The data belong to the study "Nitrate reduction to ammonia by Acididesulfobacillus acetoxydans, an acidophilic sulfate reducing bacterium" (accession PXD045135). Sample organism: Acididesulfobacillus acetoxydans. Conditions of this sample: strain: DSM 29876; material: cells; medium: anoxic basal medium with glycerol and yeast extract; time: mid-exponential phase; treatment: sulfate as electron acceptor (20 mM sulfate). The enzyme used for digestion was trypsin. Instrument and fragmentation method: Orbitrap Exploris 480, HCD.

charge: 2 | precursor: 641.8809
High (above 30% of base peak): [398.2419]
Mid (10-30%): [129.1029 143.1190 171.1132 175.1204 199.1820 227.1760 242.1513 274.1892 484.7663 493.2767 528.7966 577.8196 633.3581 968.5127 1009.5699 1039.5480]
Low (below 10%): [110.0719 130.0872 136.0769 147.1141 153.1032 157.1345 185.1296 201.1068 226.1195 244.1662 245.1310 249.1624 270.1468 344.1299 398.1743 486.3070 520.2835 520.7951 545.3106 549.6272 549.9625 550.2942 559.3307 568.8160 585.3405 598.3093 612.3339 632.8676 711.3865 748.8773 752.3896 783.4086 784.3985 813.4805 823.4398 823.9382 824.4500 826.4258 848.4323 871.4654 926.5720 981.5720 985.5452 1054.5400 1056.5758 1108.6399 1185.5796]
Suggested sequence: LIAPSIEREVR, firm
Molecular formula: C56H99N17O17; Intensity explained: 40%; Source protein: Protein tex (DEACI_0626, A0A8S0WX42); Taxon: Acididesulfobacillus acetoxydans; Observed mass: 1281.747 Da; Residues whose order the peaks leave open: P4-E7, R8-E9
Explained peaks: 274.1892 is y2, 1009.5699 is b9, 493.2767 is y8++, 199.1820 is a2, 175.1204 is y1, 528.7966 is y9++, 227.1760 is b2, 968.5127 is y8-NH3, 484.7663 is y8-NH3++, 633.3581 is p-NH3++, 1039.5480 is y9-NH3, 985.5452 is y8, 1108.6399 is b10, 981.5720 is a9, 520.2835 is y9-NH3++, 632.8676 is p-H2O++, 559.3307 is y4, 585.3405 is y10++, 871.4654 is y7-NH3, 1056.5758 is y9